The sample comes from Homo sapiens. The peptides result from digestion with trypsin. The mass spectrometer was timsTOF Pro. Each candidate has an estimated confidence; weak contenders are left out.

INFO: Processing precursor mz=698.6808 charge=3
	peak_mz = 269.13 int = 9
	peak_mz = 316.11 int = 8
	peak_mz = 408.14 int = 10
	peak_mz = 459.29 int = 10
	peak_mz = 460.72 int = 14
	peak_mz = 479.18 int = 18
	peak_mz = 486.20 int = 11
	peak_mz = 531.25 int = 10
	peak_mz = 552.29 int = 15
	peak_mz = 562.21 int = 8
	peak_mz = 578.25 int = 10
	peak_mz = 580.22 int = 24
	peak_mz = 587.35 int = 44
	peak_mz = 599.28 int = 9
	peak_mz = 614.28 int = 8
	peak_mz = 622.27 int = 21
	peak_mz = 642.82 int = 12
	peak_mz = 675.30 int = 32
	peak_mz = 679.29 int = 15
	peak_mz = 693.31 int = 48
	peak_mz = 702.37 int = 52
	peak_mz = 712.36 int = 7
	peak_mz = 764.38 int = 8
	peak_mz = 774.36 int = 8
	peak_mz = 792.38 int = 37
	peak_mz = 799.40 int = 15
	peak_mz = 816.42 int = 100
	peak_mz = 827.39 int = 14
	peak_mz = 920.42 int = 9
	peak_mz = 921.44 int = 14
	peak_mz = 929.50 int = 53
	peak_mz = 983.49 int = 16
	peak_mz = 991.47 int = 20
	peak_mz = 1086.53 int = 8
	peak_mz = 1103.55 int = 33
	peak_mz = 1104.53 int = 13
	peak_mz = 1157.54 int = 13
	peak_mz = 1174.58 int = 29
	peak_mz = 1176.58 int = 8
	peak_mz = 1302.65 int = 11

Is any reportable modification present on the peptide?
Yes, it has propionamide on C10.

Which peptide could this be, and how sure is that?
- LTYDEAVQAC(pam)LNDGAQIAK (confidence 0.99)

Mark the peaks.
316.11 internal-DEA, 408.14 internal-YDE, 459.29 y4, 479.18 internal-YDEA, 587.35 y6, 622.27 b5, 642.82 y12-18^2+, 675.30 b6-18, 693.31 b6, 702.37 y7, 764.38 a7, 774.36 b7-18, 792.38 b7, 799.40 y8-17, 816.42 y8, 929.50 y9, 991.47 b9, 1086.53 y10-17, 1103.55 y10, 1174.58 y11, 1302.65 y12

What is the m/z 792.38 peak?
Assignment for m/z 792.38: b7, i.e. the first 7 residues (LTYDEAV), charge 1+.

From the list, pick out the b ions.
b5, b6, b7 and b9.